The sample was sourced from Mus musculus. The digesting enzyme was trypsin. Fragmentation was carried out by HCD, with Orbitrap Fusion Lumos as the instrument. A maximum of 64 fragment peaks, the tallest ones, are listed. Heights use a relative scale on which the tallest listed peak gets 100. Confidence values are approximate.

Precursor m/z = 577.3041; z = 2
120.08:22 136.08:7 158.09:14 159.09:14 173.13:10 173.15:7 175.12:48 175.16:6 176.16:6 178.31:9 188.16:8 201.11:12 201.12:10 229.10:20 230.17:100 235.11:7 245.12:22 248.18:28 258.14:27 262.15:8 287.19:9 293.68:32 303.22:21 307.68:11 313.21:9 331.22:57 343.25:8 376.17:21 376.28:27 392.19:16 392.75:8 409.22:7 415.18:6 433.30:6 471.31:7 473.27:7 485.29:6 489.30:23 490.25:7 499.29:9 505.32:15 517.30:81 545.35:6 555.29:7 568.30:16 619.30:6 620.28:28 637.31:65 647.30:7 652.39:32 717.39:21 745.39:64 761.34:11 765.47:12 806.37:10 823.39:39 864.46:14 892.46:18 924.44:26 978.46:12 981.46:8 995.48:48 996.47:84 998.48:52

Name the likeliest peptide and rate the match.
[+229.1629]-TWPMFSR
Probability: 99%

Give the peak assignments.
  120.08 imm. F
  158.09 y1-NH3
  159.09 imm. W
  175.12 y1
  201.11 int PM-CO
  229.10 int PM
  230.17 cleaved tag
  235.11 int FS
  245.12 y2-NH3
  262.15 y2
  303.22 a1
  331.22 b1
  376.17 int PMF
  392.19 y3-NH3
  409.22 y3
  415.18 int WPM
  489.30 a2
  499.29 b2-H2O
  517.30 b2
  568.30 prec-H2O²⁺
  619.30 y5-H2O
  620.28 y5-NH3
  637.31 y5
  717.39 a4
  745.39 b4
  806.37 y6-NH3
  823.39 y6
  864.46 a5
  892.46 b5